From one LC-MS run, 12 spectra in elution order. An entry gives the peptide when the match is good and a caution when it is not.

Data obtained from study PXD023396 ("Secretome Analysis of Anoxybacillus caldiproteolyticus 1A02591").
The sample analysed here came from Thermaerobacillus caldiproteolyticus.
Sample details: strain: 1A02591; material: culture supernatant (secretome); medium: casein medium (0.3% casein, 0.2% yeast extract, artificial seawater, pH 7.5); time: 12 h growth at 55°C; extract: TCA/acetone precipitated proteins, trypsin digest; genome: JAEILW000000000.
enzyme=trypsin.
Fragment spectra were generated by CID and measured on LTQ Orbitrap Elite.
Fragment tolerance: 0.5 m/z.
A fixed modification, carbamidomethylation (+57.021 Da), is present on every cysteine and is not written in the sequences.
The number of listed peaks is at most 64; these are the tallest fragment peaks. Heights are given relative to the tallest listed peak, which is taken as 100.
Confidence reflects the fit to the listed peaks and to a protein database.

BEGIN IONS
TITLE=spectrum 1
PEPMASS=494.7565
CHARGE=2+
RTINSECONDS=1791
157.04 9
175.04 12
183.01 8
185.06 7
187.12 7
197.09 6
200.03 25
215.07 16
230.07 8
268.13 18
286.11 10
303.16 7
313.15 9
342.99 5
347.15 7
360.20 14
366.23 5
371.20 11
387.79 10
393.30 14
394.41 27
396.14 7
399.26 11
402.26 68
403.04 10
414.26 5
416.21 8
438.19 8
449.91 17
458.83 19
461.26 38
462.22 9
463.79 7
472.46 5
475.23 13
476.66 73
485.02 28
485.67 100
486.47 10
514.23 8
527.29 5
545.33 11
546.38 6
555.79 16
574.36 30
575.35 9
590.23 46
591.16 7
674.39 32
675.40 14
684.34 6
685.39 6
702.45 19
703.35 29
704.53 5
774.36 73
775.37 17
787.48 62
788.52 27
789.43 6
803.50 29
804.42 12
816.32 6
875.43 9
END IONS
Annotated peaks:
- y1-H2O, 157.04
- y1, 175.04
- a2, 187.12
- b2-H2O, 197.09
- b2, 215.07
- b3-H2O, 268.13
- b3, 286.11
- y3, 347.15
- y7++, 387.79
- b4, 399.26
- y8++, 438.19
- y4, 475.23
- precursor-H2O++, 485.67
- b5, 514.23
- y5, 590.23
- y5 isotope, 591.16
- y6, 703.35
- y6 isotope, 704.53
- y7, 774.36
- y7 isotope, 775.37
- y8, 875.43
Possible peptides:
- ITAIDQN(deam)GR [fairly confident, 90%]
Molecular formula: C40H69N13O16
Precursor error: -0.1 ppm

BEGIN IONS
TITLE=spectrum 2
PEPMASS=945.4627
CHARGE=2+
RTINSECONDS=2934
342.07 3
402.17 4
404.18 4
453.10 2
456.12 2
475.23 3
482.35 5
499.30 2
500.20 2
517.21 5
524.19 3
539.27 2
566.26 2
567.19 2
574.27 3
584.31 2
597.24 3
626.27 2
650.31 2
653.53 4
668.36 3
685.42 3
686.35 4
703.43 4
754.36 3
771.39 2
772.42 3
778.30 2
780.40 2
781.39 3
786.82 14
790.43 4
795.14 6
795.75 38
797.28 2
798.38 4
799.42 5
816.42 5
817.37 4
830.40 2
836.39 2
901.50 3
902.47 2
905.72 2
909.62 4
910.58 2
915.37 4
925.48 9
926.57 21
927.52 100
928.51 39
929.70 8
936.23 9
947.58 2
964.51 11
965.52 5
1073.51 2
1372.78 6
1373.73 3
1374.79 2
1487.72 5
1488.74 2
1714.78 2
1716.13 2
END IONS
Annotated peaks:
- y3, 402.17
- y4-H2O, 499.30
- y4, 517.21
- b6, 584.31
- y14-H2O++ or y14-NH3++, 786.82
- y14++, 795.75
- y7, 836.39
- y16++, 909.62
- b9, 925.48
- precursor-H2O++, 936.23
- y8, 964.51
- y8 isotope, 965.52
- b13, 1372.78
- b13 isotope, 1373.73
- b14, 1487.72
- b14 isotope, 1488.74
- b16, 1714.78
Possible peptides:
- AIDGINPEDKGFDDARR selected as M+1 [confident, 99%]
Molecular formula: C79H125N25O29

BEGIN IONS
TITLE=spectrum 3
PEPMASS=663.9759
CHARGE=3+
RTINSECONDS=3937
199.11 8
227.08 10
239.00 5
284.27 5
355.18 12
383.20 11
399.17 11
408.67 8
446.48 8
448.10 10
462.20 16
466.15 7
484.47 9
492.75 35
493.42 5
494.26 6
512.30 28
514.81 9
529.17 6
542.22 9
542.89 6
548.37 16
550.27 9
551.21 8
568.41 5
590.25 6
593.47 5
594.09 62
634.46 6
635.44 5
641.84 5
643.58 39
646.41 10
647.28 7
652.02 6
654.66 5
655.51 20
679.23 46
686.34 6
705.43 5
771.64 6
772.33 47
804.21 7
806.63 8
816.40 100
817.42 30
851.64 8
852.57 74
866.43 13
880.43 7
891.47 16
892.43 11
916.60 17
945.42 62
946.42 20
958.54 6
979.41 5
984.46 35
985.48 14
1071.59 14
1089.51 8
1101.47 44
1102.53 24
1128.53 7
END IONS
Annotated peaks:
- y8++ or b8++, 446.48
- b4, 448.10
- y4, 494.26
- y9++, 514.81
- b10++ or y10++, 550.27
- y15+++, 568.41
- y11++, 594.09
- y12++, 643.58
- y6 or y13++, 679.23
- b6, 705.43
- y14++, 772.33
- b7, 804.21
- y8 or b8, 891.47
- y16++, 916.60
- y17++, 945.42
Possible peptides:
- TGECWAVSAHPN(deam)GQTFVK [fairly confident, 95%]
Molecular formula: C87H128N24O28S
Precursor error: +0.4 ppm

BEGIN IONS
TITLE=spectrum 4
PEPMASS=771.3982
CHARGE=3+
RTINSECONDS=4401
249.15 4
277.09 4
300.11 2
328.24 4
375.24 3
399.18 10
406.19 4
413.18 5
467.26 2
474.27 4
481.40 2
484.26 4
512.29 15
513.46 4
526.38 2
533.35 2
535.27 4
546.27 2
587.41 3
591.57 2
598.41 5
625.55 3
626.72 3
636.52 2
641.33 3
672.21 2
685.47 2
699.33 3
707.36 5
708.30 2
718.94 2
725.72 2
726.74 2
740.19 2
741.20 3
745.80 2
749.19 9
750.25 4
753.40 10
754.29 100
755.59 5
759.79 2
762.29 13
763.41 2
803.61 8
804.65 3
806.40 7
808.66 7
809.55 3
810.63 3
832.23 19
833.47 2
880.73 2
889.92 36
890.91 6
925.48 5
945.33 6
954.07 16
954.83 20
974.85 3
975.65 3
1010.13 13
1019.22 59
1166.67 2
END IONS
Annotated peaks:
- a2, 249.15
- b3, 406.19
- b4, 535.27
- y5, 598.41
- b6, 707.36
- b6 isotope, 708.30
- y13++, 754.29
- y14++, 803.61
- b7, 806.40
- y7, 808.66
- y7 isotope, 809.55
- y15++, 832.23
- y16++, 889.92
- y17++, 954.07
Possible peptides:
- YLEEN(deam)GVPTQDEKPIPNVIR [fairly confident, 85%]
Molecular formula: C102H162N26O35
Precursor error: +1.4 ppm

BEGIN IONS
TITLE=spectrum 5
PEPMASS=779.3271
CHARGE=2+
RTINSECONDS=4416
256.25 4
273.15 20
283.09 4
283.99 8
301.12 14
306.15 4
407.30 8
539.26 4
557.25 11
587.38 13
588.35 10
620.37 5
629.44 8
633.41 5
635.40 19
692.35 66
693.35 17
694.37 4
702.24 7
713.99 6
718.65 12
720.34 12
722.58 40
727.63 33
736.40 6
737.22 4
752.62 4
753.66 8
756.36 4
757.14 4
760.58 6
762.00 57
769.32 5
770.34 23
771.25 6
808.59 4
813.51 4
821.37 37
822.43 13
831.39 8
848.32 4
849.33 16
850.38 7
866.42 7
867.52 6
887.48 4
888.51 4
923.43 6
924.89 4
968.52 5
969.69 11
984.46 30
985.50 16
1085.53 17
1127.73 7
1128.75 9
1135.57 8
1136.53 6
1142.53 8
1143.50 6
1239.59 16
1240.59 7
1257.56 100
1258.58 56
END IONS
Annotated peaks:
- a2, 273.15
- b2-H2O, 283.09
- b2-NH3, 283.99
- b2, 301.12
- y2, 306.15
- y3, 407.30
- b5-NH3, 557.25
- y11++, 629.44
- y5, 635.40
- y6, 692.35
- y6 isotope, 693.35
- b6-NH3, 720.34
- y12++, 722.58
- precursor-H2O++, 770.34
- y7, 821.37
- y7 isotope, 822.43
- b7-H2O, 848.32
- b7-NH3, 849.33
- b7-NH3 isotope, 850.38
- b7, 866.42
- b8, 923.43
- y8, 984.46
- y8 isotope, 985.50
- y9, 1085.53
- y10, 1142.53
- y10 isotope, 1143.50
- y11-H2O, 1239.59
- y11, 1257.56
- y11 isotope, 1258.58
Possible peptides:
- NWN(deam)GTYEGPMTMR [confident, 98%]
Molecular formula: C66H96N18O22S2
Precursor error: +0.5 ppm

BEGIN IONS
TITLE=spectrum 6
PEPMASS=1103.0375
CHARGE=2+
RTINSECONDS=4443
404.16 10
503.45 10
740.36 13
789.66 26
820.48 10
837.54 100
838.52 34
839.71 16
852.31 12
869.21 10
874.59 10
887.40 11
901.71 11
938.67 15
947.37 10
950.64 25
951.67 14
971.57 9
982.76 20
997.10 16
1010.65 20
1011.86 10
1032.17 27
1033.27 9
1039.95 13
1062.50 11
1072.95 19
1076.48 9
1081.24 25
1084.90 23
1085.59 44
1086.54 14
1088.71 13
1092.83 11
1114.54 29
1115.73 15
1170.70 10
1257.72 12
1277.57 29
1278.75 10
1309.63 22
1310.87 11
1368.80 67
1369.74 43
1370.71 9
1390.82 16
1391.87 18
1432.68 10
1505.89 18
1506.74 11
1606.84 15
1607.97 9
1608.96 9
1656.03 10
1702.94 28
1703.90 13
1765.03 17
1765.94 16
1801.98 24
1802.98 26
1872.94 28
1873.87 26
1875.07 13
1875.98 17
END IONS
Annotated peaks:
- y5, 503.45
- b9-NH3, 820.48
- b9, 837.54
- b9 isotope, 838.52
- y18++, 947.37
- b10, 950.64
- b10 isotope, 951.67
- y20++, 1032.17
- y11, 1092.83
- b12, 1170.70
- b13, 1257.72
- y13, 1368.80
- y13 isotope, 1369.74
- y14, 1505.89
- y14 isotope, 1506.74
- y15, 1606.84
- y15 isotope, 1607.97
- b17, 1702.94
- b17 isotope, 1703.90
- y17, 1765.03
- y17 isotope, 1765.94
- b18, 1801.98
- b18 isotope, 1802.98
- b19, 1872.94
- b19 isotope, 1873.87
- y18-NH3, 1875.98
Possible peptides:
- AAAVQSATDLYGSTSQEVASVK with a sodium ion in place of a proton (+21.982 Da); the site is not settled [fairly confident, 90%]

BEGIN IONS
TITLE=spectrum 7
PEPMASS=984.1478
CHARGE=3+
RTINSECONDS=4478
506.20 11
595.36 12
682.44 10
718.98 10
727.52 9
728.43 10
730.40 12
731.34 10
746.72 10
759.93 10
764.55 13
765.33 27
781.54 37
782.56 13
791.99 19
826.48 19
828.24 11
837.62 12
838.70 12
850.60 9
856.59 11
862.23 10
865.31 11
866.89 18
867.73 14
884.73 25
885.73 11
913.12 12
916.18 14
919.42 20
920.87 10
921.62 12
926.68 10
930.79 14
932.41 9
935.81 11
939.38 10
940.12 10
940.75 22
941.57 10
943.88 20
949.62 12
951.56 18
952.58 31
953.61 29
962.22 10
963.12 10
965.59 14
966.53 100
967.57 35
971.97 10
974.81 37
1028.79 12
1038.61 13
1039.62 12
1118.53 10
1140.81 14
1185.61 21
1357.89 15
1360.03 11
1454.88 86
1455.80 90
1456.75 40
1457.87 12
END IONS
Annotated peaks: none made
Possible peptides: unknown

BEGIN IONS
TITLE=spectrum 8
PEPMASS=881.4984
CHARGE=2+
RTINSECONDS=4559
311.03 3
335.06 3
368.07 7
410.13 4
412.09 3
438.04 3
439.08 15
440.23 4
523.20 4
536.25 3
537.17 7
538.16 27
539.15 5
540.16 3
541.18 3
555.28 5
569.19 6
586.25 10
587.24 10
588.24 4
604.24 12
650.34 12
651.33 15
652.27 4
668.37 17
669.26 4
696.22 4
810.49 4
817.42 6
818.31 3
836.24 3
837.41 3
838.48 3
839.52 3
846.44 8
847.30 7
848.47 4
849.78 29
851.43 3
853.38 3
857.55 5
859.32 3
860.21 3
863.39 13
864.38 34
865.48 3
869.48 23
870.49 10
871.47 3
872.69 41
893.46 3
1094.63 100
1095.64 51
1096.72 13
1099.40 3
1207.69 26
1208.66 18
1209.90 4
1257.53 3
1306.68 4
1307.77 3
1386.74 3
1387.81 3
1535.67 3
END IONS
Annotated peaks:
- y3, 335.06
- b3-NH3, 368.07
- b4-NH3, 439.08
- b4-NH3 isotope, 440.23
- b5-H2O, 537.17
- b5-NH3, 538.16
- b5-NH3 isotope, 539.15
- b5, 555.28
- y11++, 604.24
- b6-H2O, 650.34
- b6-NH3, 651.33
- b6-NH3 isotope, 652.27
- b6, 668.37
- b6 isotope, 669.26
- y15++, 817.42
- y8-H2O, 851.43
- y8, 869.48
- y8 isotope, 870.49
- precursor-H2O++, 872.69
- b8, 893.46
- y10, 1094.63
- y10 isotope, 1095.64
- y11, 1207.69
- y11 isotope, 1208.66
- y12, 1306.68
- y12 isotope, 1307.77
Possible peptides:
- QQQAVIPQPPQVISTK [fairly confident, 90%]
Molecular formula: C78H132N22O24
Precursor error: +2.1 ppm

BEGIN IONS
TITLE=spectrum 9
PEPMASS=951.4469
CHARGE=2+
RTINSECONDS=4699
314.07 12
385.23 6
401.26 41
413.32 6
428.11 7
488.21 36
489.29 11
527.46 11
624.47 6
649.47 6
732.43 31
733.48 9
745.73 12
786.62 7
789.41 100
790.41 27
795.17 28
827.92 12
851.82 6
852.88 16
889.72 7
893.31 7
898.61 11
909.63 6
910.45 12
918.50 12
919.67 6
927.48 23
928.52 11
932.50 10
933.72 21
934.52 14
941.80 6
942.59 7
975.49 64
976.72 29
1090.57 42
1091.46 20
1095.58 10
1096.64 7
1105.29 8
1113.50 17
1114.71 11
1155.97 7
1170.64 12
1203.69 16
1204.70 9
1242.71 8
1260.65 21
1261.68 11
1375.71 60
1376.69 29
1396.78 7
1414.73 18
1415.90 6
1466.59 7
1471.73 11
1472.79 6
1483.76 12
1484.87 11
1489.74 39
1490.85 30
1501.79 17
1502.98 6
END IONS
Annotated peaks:
- a4, 385.23
- y3, 401.26
- b4, 413.32
- y4, 488.21
- y4 isotope, 489.29
- b5, 527.46
- b6-H2O, 624.47
- y6, 732.43
- y6 isotope, 733.48
- y14++, 745.73
- y7, 789.41
- y7 isotope, 790.41
- y15++, 795.17
- b9-H2O, 909.63
- b9-NH3, 910.45
- y8, 918.50
- y8 isotope, 919.67
- b9, 927.48
- b9 isotope, 928.52
- precursor-H2O++, 942.59
- y9, 975.49
- y10, 1090.57
- y10 isotope, 1091.46
- b11-H2O, 1095.58
- b11, 1113.50
- b12, 1170.64
- y11, 1203.69
- y11 isotope, 1204.70
- y12-H2O, 1242.71
- y12, 1260.65
- y12 isotope, 1261.68
- y13, 1375.71
- y13 isotope, 1376.69
- b14-H2O, 1396.78
- b14, 1414.73
- b14 isotope, 1415.90
- y14-H2O, 1471.73
- y14-H2O isotope, 1472.79
- b15-H2O, 1483.76
- b15-H2O isotope, 1484.87
- y14, 1489.74
- y14 isotope, 1490.85
- b15, 1501.79
- b15 isotope, 1502.98
Possible peptides:
- VVDVNN(deam)GLDGEGPFSPER [fairly confident, 95%]
Molecular formula: C81H124N22O31
Precursor error: -0.5 ppm

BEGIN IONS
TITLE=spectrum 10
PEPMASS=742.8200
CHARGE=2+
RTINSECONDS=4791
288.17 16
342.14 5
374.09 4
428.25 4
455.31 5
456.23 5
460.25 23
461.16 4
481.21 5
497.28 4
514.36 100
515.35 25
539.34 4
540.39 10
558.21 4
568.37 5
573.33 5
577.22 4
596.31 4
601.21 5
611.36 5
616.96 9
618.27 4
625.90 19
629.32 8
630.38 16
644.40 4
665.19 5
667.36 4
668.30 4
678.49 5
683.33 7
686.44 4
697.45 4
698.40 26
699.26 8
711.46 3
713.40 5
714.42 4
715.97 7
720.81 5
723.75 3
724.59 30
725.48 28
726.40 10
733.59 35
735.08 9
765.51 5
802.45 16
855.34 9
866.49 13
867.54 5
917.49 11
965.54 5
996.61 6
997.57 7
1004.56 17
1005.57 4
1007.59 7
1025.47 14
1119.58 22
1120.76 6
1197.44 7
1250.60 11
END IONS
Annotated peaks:
- y2, 288.17
- y4, 460.25
- y4 isotope, 461.16
- b4, 481.21
- a5, 540.39
- b5, 568.37
- y5, 573.33
- y12-H2O++, 616.96
- y12++, 625.90
- y6, 630.38
- b6-H2O, 665.19
- b6, 683.33
- precursor-H2O++, 733.59
- y8, 802.45
- b8, 855.34
- y9, 917.49
- y10, 1004.56
- y10 isotope, 1005.57
- b10, 1025.47
- y11, 1119.58
- y11 isotope, 1120.76
- b12, 1197.44
- y12, 1250.60
Possible peptides:
- SFMDSN(deam)GDGIGDLR [confident, 99%]
Molecular formula: C60H93N17O25S
Precursor error: +0.4 ppm

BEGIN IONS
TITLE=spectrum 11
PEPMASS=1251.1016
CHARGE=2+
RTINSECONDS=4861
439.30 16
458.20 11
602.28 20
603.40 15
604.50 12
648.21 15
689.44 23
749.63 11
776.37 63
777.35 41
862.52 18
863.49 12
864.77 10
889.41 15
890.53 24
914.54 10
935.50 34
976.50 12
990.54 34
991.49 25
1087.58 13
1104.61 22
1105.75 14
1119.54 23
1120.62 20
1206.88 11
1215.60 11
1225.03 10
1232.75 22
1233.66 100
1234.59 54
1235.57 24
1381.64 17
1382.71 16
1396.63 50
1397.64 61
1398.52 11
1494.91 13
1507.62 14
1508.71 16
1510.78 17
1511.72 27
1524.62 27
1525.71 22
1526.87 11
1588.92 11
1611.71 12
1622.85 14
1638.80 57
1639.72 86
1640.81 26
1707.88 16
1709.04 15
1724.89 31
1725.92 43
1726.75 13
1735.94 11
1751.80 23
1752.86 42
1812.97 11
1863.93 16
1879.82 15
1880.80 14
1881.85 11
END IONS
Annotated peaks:
- y3, 439.30
- b4, 458.20
- y4, 602.28
- y5, 689.44
- y6, 776.37
- b7, 862.52
- b7 isotope, 863.49
- y7, 889.41
- b8, 976.50
- y8, 990.54
- y8 isotope, 991.49
- b9-NH3, 1087.58
- b9, 1104.61
- b9 isotope, 1105.75
- y9, 1119.54
- y9 isotope, 1120.62
- y10-H2O, 1215.60
- y10, 1233.66
- y10 isotope, 1234.59
- b11, 1381.64
- b11 isotope, 1382.71
- y11, 1396.63
- b12, 1510.78
- y12, 1524.62
- y12 isotope, 1525.71
- b13, 1611.71
- y13, 1638.80
- b14-NH3, 1707.88
- b14-NH3 isotope, 1709.04
- b14, 1724.89
- y14, 1751.80
- y15, 1879.82
- y15 isotope, 1880.80
Possible peptides:
- SKLEYQLNQYNETISSYYEK selected as M+1 [fairly confident, 95%]
Molecular formula: C112H166N26O39

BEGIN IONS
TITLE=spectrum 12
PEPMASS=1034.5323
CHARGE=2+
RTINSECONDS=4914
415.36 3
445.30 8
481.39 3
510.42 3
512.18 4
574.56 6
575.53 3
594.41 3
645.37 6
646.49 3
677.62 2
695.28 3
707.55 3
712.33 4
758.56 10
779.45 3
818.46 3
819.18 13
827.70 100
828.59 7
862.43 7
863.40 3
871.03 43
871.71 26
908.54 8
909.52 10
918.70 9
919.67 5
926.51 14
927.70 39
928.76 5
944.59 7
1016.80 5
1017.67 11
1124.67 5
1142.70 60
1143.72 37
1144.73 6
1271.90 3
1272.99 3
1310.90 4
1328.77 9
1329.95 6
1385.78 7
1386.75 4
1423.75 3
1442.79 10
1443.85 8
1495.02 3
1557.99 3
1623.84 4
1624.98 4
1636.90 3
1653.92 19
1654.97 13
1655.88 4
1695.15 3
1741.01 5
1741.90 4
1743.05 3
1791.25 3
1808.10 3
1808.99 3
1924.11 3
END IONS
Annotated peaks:
- b4, 415.36
- y4, 445.30
- y6, 645.37
- y6 isotope, 646.49
- y7, 758.56
- b9-H2O, 779.45
- y17++, 827.70
- y18++, 871.03
- b10-H2O, 908.54
- b10-NH3, 909.52
- y19-H2O++, 918.70
- b10, 926.51
- y19++, 927.70
- y9, 944.59
- y11, 1142.70
- y11 isotope, 1143.72
- y13, 1328.77
- y13 isotope, 1329.95
- y14, 1385.78
- y14 isotope, 1386.75
- b15, 1423.75
- y15, 1442.79
- y15 isotope, 1443.85
- b17, 1623.84
- b17 isotope, 1624.98
- y17-NH3, 1636.90
- y17, 1653.92
- y17 isotope, 1654.97
- y18, 1741.01
- y18 isotope, 1741.90
- b19, 1808.10
- b19 isotope, 1808.99
Possible peptides:
- TILSPNGGGEPTGELAEAINK [confident, 99%]
Molecular formula: C88H146N24O33
Precursor error: +0.8 ppm